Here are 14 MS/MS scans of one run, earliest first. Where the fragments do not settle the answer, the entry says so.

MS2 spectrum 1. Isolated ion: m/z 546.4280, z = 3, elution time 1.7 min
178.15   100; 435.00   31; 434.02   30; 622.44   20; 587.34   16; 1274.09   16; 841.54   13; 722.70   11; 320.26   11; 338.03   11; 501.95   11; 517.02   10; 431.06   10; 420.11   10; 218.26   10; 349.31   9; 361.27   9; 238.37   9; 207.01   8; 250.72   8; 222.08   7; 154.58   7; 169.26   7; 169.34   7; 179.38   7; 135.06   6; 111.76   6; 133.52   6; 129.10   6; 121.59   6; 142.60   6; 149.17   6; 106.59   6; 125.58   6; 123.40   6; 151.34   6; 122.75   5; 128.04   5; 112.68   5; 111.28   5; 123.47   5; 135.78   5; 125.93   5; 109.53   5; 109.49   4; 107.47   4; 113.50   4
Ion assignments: no assignments
Top candidate: no peptide assigned
Neutral mass: 1636.262 Da

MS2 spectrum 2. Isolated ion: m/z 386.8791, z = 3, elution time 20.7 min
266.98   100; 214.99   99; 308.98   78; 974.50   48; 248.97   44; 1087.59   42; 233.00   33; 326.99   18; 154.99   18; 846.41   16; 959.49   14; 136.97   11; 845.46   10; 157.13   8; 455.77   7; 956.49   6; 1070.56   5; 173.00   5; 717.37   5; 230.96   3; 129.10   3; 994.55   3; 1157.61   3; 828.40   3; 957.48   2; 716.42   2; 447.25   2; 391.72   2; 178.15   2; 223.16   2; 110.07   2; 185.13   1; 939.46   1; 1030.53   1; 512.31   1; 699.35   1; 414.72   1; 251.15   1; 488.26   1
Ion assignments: 157.13 [a2], 185.13 [b2], 414.72 [y6-NH3²⁺], 717.37 [y5], 845.46 [y6], 956.49 [y7-H2O], 957.48 [y7-NH3], 974.50 [y7], 1070.56 [y8-NH3], 1087.59 [y8]
Top candidate: ALEKEQRER
P(correct): 0.99
Neutral mass: 1157.615 Da
Residues the ladder does not order: E5-R9

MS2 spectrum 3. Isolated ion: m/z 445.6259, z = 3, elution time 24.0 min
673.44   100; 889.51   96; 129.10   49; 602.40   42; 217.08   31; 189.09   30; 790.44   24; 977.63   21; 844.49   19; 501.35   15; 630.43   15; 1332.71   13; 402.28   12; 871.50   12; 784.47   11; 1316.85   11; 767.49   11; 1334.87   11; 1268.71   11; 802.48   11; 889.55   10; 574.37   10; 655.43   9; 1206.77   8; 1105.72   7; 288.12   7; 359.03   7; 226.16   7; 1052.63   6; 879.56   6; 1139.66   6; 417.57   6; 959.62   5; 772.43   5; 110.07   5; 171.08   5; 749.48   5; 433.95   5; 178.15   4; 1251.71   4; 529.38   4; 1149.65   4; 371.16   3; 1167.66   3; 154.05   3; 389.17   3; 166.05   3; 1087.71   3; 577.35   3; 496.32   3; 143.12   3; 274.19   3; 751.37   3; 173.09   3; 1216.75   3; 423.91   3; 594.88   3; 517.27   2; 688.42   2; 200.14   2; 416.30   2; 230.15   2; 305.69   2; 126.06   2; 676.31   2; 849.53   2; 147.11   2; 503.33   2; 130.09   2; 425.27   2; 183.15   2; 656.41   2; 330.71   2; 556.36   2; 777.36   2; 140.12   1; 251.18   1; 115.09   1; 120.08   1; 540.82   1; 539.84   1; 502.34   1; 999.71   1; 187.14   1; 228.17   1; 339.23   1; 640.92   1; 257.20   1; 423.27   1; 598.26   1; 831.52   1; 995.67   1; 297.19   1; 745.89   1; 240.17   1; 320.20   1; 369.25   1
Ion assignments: 110.07 [imm(H)], 129.10 [y1-H2O], 130.09 [y1-NH3], 147.11 [y1], 200.14 [y3-NH3²⁺], 230.15 [b2], 416.30 [y3], 529.38 [y4], 594.88 [b10²⁺], 630.43 [y5], 688.42 [b6-NH3], 749.48 [y6-H2O], 767.49 [y6], 959.62 [y8-H2O], 977.63 [y8], 1087.71 [y9-H2O], 1105.72 [y9], 1206.77 [y10], 1334.87 [precursor]
Top candidate: KTKPIHTIIRK
P(correct): 0.90
Neutral mass: 1333.856 Da
Residues the ladder does not order: P4-I5, I9-R10

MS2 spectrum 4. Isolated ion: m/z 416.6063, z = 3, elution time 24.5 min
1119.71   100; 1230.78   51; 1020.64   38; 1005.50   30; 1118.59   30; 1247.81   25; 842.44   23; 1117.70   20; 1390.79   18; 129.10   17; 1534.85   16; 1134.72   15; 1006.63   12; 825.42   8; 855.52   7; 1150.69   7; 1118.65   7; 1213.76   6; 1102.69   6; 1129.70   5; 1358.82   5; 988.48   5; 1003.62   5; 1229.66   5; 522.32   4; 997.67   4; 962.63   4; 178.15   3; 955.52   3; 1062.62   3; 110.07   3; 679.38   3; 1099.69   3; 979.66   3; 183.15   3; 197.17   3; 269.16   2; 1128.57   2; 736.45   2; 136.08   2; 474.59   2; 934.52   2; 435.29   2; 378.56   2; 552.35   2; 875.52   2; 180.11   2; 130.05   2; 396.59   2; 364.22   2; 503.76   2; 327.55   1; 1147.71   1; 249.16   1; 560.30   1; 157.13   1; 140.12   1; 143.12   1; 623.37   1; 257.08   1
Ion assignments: 110.07 [imm(H)], 269.16 [y2], 522.32 [y4], 623.37 [y5], 736.45 [y6], 875.52 [y7-NH3], 962.63 [b8-NH3], 979.66 [b8], 1003.62 [y8-NH3], 1020.64 [y8], 1099.69 [b9-NH3], 1102.69 [y9-NH3], 1119.71 [y9], 1247.81 [precursor]
Top candidate: KVKRITPRHL
P(correct): 0.99
Neutral mass: 1246.797 Da
Residues the ladder does not order: K3-R4, P7-R8, H9-L10

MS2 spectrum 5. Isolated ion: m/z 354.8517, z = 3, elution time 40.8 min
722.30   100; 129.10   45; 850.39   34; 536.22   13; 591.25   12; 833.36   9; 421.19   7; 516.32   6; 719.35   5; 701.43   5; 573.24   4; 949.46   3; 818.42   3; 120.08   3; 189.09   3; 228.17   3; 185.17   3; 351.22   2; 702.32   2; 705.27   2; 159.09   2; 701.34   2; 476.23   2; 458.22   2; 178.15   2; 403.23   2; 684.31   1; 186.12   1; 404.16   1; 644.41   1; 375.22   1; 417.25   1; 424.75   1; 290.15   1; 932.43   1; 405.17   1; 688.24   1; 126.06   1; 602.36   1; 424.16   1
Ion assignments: 159.09 [imm(W)], 185.17 [a2], 228.17 [internal VK], 404.16 [y3-NH3], 421.19 [y3], 458.22 [internal WDR], 536.22 [y4], 573.24 [internal WDRD], 705.27 [y5-NH3], 722.30 [y5], 833.36 [y6-NH3], 850.39 [y6], 932.43 [y7-NH3], 949.46 [y7]
Top candidate: IVKWDRDM
P(correct): 0.98
Neutral mass: 1061.533 Da
Residues the ladder does not order: R6-M8

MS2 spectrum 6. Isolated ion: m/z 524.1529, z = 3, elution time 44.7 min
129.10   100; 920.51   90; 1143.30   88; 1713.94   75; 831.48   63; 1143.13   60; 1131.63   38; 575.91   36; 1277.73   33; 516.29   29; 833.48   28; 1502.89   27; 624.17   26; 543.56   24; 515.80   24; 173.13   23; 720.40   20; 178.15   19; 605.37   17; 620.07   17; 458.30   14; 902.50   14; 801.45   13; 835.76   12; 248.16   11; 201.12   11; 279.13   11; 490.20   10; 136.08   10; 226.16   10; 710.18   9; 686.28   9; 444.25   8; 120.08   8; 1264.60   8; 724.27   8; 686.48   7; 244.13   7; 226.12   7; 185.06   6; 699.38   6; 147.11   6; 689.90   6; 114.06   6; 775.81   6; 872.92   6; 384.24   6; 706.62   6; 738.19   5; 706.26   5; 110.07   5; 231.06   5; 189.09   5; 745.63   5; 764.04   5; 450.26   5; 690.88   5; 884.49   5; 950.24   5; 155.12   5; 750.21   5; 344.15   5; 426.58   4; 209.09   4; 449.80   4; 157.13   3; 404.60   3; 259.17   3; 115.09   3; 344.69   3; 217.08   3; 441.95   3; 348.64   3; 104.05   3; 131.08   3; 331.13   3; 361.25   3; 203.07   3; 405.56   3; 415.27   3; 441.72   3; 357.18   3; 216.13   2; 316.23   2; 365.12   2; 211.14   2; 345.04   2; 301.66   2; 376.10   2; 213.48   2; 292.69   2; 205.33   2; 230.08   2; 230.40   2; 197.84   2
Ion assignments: no assignments
Top candidate: unassigned
Neutral mass: 1569.437 Da
Some peaks fit a peptide that may have been co-isolated: KSIDFPLTK [z=2] - 147.11 [y1], 216.13 [b2], 248.16 [y2], 361.25 [y3], 444.25 [b4], 458.30 [y4], 605.37 [y5], 720.40 [y6], 801.45 [b7], 833.48 [y7], 902.50 [b8], 920.51 [y8]

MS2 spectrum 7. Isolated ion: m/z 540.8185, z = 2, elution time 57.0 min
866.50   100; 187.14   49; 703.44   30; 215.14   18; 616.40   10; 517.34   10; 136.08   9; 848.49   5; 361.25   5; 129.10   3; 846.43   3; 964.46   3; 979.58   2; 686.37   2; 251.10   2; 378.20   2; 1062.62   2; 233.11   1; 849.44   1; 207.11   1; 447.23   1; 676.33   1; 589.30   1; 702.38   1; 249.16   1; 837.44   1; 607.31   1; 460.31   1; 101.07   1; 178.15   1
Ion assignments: 136.08 [imm(Y)], 187.14 [a2], 215.14 [b2], 251.10 [internal SY], 447.23 [b4-H2O], 616.40 [y6], 848.49 [y8-H2O], 866.50 [y8], 979.58 [y9]
Top candidate: TLSYIGVSKI
P(correct): 0.65
Alternatives: TLYSIGVSKI (0.20)
Neutral mass: 1079.622 Da

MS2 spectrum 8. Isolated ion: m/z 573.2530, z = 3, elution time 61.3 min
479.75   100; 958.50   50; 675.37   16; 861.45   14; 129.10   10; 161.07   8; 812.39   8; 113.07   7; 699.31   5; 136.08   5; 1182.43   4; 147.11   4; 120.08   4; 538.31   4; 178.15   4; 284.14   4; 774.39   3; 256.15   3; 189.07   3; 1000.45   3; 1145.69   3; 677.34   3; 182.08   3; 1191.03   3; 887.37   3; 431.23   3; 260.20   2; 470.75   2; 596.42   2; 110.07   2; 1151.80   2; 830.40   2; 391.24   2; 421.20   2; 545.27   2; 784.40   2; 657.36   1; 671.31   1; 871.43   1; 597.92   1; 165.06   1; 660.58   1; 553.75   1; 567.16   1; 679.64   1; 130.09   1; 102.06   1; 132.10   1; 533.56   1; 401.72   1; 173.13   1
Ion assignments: no assignments
Top candidate: no confident match
Neutral mass: 1716.737 Da

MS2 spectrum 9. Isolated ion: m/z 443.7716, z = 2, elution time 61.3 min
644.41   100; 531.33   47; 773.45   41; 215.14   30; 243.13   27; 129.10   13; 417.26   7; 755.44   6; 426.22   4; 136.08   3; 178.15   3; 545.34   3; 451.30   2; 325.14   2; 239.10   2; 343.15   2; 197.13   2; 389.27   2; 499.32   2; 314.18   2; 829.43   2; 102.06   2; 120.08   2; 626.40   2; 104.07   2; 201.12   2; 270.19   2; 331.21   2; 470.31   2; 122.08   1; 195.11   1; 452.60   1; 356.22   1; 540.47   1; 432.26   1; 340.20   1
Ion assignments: 102.06 [imm(E)], 215.14 [a2], 243.13 [b2], 270.19 [y2-H2O], 356.22 [b3], 432.26 [y4], 531.33 [y5], 626.40 [y6-H2O], 644.41 [y6], 755.44 [b7], 773.45 [y7]
Top candidate: IEIVGSRL
P(correct): 0.95
Neutral mass: 885.529 Da
Residues the ladder does not order: G5-R7

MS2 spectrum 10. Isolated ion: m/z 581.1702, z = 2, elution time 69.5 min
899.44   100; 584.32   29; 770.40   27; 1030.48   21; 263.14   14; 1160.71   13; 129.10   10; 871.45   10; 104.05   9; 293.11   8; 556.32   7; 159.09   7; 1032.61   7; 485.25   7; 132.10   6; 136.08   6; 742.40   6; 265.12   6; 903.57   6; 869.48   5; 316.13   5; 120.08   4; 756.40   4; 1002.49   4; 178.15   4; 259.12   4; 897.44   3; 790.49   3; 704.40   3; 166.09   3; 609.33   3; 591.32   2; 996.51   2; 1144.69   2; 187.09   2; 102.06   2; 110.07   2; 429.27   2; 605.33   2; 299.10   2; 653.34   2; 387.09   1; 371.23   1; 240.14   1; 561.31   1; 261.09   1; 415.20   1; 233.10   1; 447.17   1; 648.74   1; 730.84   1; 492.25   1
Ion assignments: no assignments
Top candidate: unknown
Neutral mass: 1160.326 Da

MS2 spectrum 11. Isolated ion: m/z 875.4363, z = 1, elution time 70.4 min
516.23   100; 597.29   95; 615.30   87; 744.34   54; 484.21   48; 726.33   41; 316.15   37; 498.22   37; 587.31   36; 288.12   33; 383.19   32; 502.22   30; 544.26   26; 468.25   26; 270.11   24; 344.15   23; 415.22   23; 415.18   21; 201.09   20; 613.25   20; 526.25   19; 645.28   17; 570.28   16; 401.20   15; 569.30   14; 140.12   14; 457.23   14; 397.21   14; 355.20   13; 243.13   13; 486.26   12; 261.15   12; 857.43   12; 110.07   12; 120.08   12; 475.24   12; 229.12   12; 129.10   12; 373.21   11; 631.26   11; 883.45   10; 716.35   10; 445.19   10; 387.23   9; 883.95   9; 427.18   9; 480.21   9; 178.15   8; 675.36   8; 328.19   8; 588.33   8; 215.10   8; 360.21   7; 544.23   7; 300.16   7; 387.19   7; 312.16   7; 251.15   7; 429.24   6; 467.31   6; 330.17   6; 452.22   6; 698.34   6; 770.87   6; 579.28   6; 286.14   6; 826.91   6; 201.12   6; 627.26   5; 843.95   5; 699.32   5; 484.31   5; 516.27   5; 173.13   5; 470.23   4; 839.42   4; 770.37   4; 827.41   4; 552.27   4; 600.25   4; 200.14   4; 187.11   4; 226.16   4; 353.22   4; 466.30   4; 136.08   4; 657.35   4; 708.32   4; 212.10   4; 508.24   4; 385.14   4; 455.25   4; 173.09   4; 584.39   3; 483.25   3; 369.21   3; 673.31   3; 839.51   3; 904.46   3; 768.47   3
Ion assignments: 173.09 [a2], 173.13 [internal SI-CO], 187.11 [internal DV-CO], 201.09 [b2], 201.12 [internal SI], 215.10 [internal DV], 229.12 [internal ID], 243.13 [y2-H2O], 261.15 [y2], 288.12 [b3], 312.16 [internal ESI-H2O], 316.15 [internal SID], 328.19 [internal IDV], 330.17 [internal ESI], 344.15 [internal DVE], 360.21 [y3], 373.21 [a4], 383.19 [b4-H2O], 401.20 [b4], 415.22 [internal SIDV], 445.19 [internal ESID], 457.23 [y4-H2O], 475.24 [y4], 498.22 [b5-H2O], 516.23 [b5], 587.31 [a6], 588.33 [y5], 597.29 [b6-H2O], 615.30 [b6], 657.35 [y6-H2O], 675.36 [y6], 716.35 [a7], 726.33 [b7-H2O], 744.34 [b7], 857.43 [precursor-H2O]
Top candidate: AESIDVEL
P(correct): 0.95
Neutral mass: 874.429 Da
Residues the ladder does not order: A1-E2

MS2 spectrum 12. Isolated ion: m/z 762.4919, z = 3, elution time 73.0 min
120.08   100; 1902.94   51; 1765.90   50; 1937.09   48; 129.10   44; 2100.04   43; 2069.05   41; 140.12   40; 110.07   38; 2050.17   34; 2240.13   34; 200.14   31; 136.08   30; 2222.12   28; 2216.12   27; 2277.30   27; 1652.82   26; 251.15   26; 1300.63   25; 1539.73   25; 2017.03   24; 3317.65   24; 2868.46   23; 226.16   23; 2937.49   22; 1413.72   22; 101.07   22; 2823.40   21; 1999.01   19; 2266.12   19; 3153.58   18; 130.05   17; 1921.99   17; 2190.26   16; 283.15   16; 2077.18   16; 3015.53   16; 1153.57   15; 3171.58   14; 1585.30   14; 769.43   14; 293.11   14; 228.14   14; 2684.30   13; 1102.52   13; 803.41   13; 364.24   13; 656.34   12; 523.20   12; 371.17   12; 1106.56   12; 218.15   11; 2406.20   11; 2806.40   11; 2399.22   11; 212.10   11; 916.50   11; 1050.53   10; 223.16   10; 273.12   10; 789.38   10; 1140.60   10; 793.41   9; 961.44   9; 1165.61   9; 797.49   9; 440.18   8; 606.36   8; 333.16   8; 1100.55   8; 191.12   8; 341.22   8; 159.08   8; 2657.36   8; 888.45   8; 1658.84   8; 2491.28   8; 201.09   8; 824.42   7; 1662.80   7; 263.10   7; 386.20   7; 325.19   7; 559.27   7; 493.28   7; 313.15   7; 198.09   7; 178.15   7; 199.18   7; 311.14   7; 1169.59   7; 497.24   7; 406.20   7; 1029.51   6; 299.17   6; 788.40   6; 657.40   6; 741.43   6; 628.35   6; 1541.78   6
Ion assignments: no assignments
Top candidate: unassigned
Neutral mass: 2284.454 Da

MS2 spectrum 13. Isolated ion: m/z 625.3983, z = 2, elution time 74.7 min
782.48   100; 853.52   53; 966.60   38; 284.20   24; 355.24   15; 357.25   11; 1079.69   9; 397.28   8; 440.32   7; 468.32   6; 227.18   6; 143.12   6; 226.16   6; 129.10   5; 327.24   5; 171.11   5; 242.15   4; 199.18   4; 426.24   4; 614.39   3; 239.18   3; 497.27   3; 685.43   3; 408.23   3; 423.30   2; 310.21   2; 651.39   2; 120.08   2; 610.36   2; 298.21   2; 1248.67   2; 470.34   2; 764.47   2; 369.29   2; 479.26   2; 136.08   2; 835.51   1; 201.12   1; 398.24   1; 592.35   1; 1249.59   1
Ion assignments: 143.12 [a2], 171.11 [b2], 199.18 [internal LL-CO], 201.12 [internal SL], 227.18 [internal LL], 284.20 [b3], 298.21 [internal LLA], 369.29 [a4], 397.28 [b4], 440.32 [a5], 468.32 [b5], 764.47 [y7-H2O], 782.48 [y7], 835.51 [y8-H2O], 853.52 [y8], 966.60 [y9], 1079.69 [y10]
Top candidate: AVLLASLLSLHL
P(correct): 0.90
Neutral mass: 1248.782 Da
Residues the ladder does not order: A1-V2, S6-L12
Likely also present: GIILAPAGSLPKI [z=2] - 357.25 [y3], 470.34 [y4], 614.39 [y6], 685.43 [y7]

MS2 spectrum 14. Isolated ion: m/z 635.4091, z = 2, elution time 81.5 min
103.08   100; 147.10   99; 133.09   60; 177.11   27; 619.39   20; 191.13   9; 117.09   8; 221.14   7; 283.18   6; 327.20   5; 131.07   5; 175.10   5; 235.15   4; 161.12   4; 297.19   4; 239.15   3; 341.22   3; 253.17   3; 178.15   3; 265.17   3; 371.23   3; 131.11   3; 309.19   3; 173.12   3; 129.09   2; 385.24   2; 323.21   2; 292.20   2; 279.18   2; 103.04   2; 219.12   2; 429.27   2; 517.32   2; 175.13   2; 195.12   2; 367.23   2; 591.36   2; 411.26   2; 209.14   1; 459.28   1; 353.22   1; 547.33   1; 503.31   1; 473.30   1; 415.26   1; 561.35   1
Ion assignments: no assignments
Top candidate: no peptide assigned
Neutral mass: 1268.804 Da

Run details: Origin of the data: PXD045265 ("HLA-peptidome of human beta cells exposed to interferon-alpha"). The sample is from Homo sapiens. Sample conditions: strain: ECN90 beta-cell line; material: pancreatic beta cells; treatment: interferon-alpha; fraction: even HPLC fractions pool. Data were acquired on peptides that had not been treated with a protease. Mass spectrometer used: Q Exactive HF.